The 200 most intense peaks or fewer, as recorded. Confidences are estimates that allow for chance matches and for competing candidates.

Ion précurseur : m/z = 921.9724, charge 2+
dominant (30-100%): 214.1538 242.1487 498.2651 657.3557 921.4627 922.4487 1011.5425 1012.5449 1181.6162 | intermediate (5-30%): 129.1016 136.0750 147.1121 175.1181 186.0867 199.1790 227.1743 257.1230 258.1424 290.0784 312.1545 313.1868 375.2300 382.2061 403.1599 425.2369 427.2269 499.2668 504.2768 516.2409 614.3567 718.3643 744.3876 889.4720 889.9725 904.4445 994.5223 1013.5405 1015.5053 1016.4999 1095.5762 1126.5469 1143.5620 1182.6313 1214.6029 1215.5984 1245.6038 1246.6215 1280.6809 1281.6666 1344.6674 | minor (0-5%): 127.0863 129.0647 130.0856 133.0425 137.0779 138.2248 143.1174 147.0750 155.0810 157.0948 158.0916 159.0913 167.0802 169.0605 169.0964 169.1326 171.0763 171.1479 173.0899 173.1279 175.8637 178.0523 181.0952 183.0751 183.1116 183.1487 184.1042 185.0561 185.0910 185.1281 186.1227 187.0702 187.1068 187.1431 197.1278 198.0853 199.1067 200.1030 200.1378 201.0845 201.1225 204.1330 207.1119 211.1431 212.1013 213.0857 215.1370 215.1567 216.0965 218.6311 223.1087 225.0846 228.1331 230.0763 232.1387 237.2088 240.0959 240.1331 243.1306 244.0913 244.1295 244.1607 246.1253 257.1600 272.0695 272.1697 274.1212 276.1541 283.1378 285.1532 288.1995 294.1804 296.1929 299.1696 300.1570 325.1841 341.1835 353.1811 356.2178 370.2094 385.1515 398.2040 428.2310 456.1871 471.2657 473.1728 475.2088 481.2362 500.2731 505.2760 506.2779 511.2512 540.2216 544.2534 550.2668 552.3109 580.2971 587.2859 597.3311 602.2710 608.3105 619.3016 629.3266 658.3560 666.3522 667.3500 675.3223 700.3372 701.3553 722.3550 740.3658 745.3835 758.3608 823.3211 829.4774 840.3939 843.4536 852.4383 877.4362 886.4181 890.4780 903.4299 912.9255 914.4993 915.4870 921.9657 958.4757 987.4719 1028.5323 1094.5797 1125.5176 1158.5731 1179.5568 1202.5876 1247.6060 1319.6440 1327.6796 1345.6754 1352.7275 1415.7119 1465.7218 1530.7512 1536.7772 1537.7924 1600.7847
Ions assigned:
y1 +K	147.1121
y2 +E	276.1541
y6	657.3557
y7 +S	744.3876
y8 +V	843.4536
y9 +D	958.4757
y10 +G	1015.5053
y11 +Q	1143.5620
y12 +A	1214.6029
y13 +I	1327.6796
b2 +LL	227.1743
b3 +E	356.2178
b4 +C[Carbamidomethyl]	516.2409
b5 +I	629.3266
y1-H2O	129.1016
y1-NH3	130.0856
y2-H2O	258.1424
y11-NH3	1126.5469
a2	199.1790
parent++	921.9657
internal AQG	257.1230
internal PNA	283.1378
internal NAV	285.1532
internal IAQ	313.1868
internal IAQG	370.2094
internal PNAV	382.2061
internal LEC[Carbamidomethyl]-H2O	385.1515
internal VSPN	398.2040
internal LEC[Carbamidomethyl]	403.1599
internal PNAVE	511.2512
immonium C(cam)	133.0425
y6 iso1	658.3560
y10 iso1	1016.4999
y12 iso1	1215.5984
Top candidate: LLEC[Carbamidomethyl]IAQGDVSPNAVEK
Assignment confidence: 90%
Not ruled out: -
PTMs: carbamidomethylation on C4 | Monoisotopic mass: 1841.9193 Da | Cleavages seen: 12 of 16 | Source protein: Uncharacterized protein (PTTT1_LOCUS40050, A0A8J9SDN0) | Location: 94-110 | Species: Phaeodactylum tricornutum

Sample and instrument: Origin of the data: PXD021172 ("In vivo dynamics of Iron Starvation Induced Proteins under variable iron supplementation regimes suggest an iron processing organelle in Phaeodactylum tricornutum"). The sample was taken from Phaeodactylum tricornutum. Proteins were cut into peptides with trypsin. Analysis was carried out on Q Exactive Plus.